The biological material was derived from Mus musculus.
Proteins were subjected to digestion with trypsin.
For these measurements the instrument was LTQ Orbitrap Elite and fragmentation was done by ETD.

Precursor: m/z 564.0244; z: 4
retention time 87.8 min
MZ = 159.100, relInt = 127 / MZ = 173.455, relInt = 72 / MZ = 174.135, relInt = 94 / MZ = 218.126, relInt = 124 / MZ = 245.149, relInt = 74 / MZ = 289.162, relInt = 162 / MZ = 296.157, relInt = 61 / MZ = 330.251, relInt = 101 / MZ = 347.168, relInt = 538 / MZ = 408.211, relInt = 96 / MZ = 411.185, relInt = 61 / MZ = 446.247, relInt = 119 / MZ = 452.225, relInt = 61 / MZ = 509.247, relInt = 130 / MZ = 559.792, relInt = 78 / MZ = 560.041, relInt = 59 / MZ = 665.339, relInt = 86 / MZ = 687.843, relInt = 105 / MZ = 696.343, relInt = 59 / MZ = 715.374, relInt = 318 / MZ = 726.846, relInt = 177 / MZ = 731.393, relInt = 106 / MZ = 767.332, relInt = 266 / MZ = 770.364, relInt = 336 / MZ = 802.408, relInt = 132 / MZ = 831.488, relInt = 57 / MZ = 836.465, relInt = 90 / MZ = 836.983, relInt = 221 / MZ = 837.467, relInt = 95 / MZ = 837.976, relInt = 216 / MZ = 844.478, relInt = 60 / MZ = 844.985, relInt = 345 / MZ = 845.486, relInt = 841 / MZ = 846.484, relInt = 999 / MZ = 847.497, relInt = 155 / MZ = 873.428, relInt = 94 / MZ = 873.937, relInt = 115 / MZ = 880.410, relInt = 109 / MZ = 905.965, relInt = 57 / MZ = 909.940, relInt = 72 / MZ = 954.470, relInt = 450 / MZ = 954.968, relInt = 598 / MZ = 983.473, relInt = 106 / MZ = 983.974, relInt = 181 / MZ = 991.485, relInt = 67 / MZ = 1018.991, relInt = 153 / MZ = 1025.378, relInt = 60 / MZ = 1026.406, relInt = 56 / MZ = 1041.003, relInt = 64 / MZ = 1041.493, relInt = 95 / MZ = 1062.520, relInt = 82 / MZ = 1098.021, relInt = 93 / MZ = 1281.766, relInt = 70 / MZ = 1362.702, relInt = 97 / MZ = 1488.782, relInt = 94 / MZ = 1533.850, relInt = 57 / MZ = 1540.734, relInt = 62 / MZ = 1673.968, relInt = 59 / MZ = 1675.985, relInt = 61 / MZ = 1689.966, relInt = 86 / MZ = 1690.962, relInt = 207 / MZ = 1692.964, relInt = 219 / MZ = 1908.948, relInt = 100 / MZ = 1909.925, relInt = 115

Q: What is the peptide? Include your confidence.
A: RDYGEELRSPMTSLTPGESK (99%)

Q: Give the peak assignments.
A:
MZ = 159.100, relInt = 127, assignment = none / MZ = 173.455, relInt = 72, assignment = none / MZ = 174.135, relInt = 94, assignment = c1 / MZ = 218.126, relInt = 124, assignment = z2 / MZ = 245.149, relInt = 74, assignment = none / MZ = 289.162, relInt = 162, assignment = c2 / MZ = 296.157, relInt = 61, assignment = none / MZ = 330.251, relInt = 101, assignment = none / MZ = 347.168, relInt = 538, assignment = z3 / MZ = 408.211, relInt = 96, assignment = none / MZ = 411.185, relInt = 61, assignment = none / MZ = 446.247, relInt = 119, assignment = none / MZ = 452.225, relInt = 61, assignment = c3 / MZ = 509.247, relInt = 130, assignment = c4 / MZ = 559.792, relInt = 78, assignment = none / MZ = 560.041, relInt = 59, assignment = none / MZ = 665.339, relInt = 86, assignment = none / MZ = 687.843, relInt = 105, assignment = z13^2+ / MZ = 696.343, relInt = 59, assignment = none / MZ = 715.374, relInt = 318, assignment = z7 / MZ = 726.846, relInt = 177, assignment = c12^2+ / MZ = 731.393, relInt = 106, assignment = y7 / MZ = 767.332, relInt = 266, assignment = c6 / MZ = 770.364, relInt = 336, assignment = c13^2+ / MZ = 802.408, relInt = 132, assignment = z8 / MZ = 831.488, relInt = 57, assignment = none / MZ = 836.465, relInt = 90, assignment = none / MZ = 836.983, relInt = 221, assignment = none / MZ = 837.467, relInt = 95, assignment = none / MZ = 837.976, relInt = 216, assignment = none / MZ = 844.478, relInt = 60, assignment = none / MZ = 844.985, relInt = 345, assignment = none / MZ = 845.486, relInt = 841, assignment = none / MZ = 846.484, relInt = 999, assignment = none / MZ = 847.497, relInt = 155, assignment = none / MZ = 873.428, relInt = 94, assignment = z16^2+ / MZ = 873.937, relInt = 115, assignment = z16^2+ isotope / MZ = 880.410, relInt = 109, assignment = c7 / MZ = 905.965, relInt = 57, assignment = none / MZ = 909.940, relInt = 72, assignment = none / MZ = 954.470, relInt = 450, assignment = c17^2+ / MZ = 954.968, relInt = 598, assignment = c17^2+ isotope / MZ = 983.473, relInt = 106, assignment = z18^2+ / MZ = 983.974, relInt = 181, assignment = z18^2+ isotope / MZ = 991.485, relInt = 67, assignment = none / MZ = 1018.991, relInt = 153, assignment = c18^2+ / MZ = 1025.378, relInt = 60, assignment = none / MZ = 1026.406, relInt = 56, assignment = none / MZ = 1041.003, relInt = 64, assignment = none / MZ = 1041.493, relInt = 95, assignment = none / MZ = 1062.520, relInt = 82, assignment = none / MZ = 1098.021, relInt = 93, assignment = none / MZ = 1281.766, relInt = 70, assignment = none / MZ = 1362.702, relInt = 97, assignment = none / MZ = 1488.782, relInt = 94, assignment = z14+H / MZ = 1533.850, relInt = 57, assignment = none / MZ = 1540.734, relInt = 62, assignment = none / MZ = 1673.968, relInt = 59, assignment = none / MZ = 1675.985, relInt = 61, assignment = none / MZ = 1689.966, relInt = 86, assignment = none / MZ = 1690.962, relInt = 207, assignment = none / MZ = 1692.964, relInt = 219, assignment = none / MZ = 1908.948, relInt = 100, assignment = none / MZ = 1909.925, relInt = 115, assignment = none

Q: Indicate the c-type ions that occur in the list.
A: c1, c2, c3, c4, c6, c7, c12, c13, c17 and c18.